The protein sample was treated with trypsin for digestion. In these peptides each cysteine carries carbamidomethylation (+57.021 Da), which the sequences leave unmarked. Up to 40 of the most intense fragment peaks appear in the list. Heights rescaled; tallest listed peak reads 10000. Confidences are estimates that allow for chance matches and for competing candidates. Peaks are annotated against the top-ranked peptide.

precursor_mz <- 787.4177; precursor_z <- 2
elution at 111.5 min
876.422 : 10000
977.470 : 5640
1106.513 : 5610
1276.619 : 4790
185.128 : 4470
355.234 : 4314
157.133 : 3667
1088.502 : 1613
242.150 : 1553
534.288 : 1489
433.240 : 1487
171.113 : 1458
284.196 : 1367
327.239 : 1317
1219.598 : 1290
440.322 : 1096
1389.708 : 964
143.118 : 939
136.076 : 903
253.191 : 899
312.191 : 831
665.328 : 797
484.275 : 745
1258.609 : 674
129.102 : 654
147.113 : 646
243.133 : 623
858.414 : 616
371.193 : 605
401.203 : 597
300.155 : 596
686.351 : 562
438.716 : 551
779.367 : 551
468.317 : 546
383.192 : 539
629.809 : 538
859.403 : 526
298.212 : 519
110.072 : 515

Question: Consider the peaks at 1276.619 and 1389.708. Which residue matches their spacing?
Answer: Gap: 113.089 | Match: leucine or isoleucine (L/I) | Residue mass: 113.084

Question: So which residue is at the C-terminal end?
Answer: K = lysine.

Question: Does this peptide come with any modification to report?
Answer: The answer is no.

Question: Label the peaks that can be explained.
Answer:
* 129.102 = y1-H2O
* 143.118 = int(IG-CO)
* 147.113 = y1
* 157.133 = a2
* 171.113 = int(IG)
* 185.128 = b2
* 243.133 = int(LE)
* 284.196 = int(IIG)
* 298.212 = b3
* 300.155 = int(GLE)
* 327.239 = a4
* 355.234 = b4
* 401.203 = int(GLET)
* 433.240 = y5
* 438.716 = y9(2+)
* 440.322 = a5
* 468.317 = b5
* 534.288 = y6
* 629.809 = y13-H2O(2+)
* 665.328 = y7
* 686.351 = y14-H2O(2+)
* 779.367 = y8
* 858.414 = y9-H2O
* 859.403 = y9-NH3
* 876.422 = y9
* 977.470 = y10
* 1088.502 = y11-H2O
* 1106.513 = y11
* 1219.598 = y12
* 1258.609 = y13-H2O
* 1276.619 = y13
* 1389.708 = y14

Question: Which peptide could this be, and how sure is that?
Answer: AIIGLETPNMTGGTAK (confidence 0.99)

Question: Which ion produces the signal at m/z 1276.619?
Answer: That peak, m/z 1276.619, is y13: the last 13 residues (GLETPNMTGGTAK), charge 1+.